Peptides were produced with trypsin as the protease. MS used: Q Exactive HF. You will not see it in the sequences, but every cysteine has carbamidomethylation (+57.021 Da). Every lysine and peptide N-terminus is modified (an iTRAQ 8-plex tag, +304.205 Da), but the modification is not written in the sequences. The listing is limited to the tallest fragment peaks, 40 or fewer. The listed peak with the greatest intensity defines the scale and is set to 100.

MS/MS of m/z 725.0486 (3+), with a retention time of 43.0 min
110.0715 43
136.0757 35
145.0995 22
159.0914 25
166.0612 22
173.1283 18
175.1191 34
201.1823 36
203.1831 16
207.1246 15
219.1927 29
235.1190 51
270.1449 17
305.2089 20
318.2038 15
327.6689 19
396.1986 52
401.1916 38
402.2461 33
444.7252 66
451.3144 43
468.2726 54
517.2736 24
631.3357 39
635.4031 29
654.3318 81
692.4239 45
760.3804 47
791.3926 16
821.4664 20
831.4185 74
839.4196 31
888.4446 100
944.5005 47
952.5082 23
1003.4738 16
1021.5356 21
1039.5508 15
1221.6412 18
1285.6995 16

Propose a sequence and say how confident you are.
YYEAILLDPHHDNIR
Match confidence: 0.99
Other contenders: none found

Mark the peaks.
y1: 175.12
y3: 402.25
y4: 517.27
y5: 654.33
y5 2+: 327.67
y6: 791.39
y6 2+: 396.20
y7: 888.44
y7 2+: 444.73
y8: 1003.47
b1: 468.27
b2: 631.34
b3: 760.38
b4: 831.42
b5: 944.50
b8: 1285.70
PH-CO internal: 207.12
PH internal: 235.12
imm H: 110.07
imm Y: 136.08
Likely also present: EAGYGGLSLSIEGPSK/3 at m/z 725.07, with y1 451.31, y3 635.40, y4 692.42, y5 821.47, b6 839.42, b7 952.51